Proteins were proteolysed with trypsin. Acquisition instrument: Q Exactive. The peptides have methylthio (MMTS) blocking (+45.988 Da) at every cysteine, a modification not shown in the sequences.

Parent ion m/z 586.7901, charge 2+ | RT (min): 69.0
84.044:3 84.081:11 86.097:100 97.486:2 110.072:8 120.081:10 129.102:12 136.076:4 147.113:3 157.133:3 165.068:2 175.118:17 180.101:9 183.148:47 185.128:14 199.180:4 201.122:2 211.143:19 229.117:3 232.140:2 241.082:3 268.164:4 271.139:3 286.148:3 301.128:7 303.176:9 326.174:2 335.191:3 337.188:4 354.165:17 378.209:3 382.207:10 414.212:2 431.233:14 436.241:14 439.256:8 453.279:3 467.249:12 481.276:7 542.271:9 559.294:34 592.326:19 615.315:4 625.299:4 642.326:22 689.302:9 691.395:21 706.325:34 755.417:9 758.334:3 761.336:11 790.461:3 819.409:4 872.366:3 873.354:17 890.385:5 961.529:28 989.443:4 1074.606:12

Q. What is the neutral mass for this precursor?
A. A neutral mass of 1171.566 Da follows from (m/z − 1.00728) × 2.

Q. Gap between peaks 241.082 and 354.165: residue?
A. gap=113.083; residue=leucine or isoleucine (L/I); residue mass=113.084

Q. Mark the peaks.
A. 175.12 is y1 +R, 303.18 is y2 +Q, 431.23 is y3 +Q, 559.29 is y4 +Q, 706.33 is y5 +M[Oxidation], 819.41 is y6 +L, 241.08 is b2 +[Gln->pyro-Glu]-QE, 354.17 is b3 +L, 467.25 is b4 +L, 286.15 is y2-NH3, 414.21 is y3-NH3, 542.27 is y4-NH3, 642.33 is y5-CH4SO, 689.30 is y5-NH3, 755.42 is y6-CH4SO, 84.04 is a1, 326.17 is a3, 439.26 is a4, 86.10 is immonium L/I

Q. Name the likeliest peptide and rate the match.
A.
* [Gln->pyro-Glu]-QELLM[Oxidation]QQQR | 99%

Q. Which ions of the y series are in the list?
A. y1, y2, y3, y4, y5 and y6.

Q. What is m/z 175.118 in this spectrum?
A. The m/z 175.118 peak is y1, meaning the last residue (R), charge 1+.

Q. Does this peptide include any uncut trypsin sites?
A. None present.

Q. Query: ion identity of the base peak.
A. The ion observed at m/z 86.097 is immonium L/I. It represents the immonium ion of leucine or isoleucine.